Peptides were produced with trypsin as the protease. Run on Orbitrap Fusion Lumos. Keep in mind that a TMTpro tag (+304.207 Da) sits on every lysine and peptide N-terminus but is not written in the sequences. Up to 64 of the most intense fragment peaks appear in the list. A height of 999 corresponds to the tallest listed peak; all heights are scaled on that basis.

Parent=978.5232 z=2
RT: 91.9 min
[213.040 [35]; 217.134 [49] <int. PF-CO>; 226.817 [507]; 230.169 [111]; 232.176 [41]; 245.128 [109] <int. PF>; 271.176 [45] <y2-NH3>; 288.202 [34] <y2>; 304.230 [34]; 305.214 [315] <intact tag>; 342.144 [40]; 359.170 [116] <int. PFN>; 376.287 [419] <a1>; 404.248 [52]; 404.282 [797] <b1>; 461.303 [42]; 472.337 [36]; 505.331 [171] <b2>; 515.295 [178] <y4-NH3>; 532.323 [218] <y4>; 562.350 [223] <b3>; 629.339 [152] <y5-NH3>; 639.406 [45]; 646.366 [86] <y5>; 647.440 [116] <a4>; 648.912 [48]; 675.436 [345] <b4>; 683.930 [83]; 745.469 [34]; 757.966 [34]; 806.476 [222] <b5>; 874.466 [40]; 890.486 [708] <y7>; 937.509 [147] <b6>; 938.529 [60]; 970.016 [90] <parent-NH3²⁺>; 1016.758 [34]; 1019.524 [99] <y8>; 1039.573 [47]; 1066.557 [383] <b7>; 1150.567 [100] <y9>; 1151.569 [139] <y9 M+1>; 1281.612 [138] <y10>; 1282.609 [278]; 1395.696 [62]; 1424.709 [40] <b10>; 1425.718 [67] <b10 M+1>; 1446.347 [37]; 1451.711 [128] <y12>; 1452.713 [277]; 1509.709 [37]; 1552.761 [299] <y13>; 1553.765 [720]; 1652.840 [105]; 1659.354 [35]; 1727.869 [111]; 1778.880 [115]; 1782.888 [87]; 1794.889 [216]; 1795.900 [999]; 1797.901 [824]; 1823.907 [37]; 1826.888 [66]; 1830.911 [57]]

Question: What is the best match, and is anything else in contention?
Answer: VTGIMMEPFNPFLR [0.99]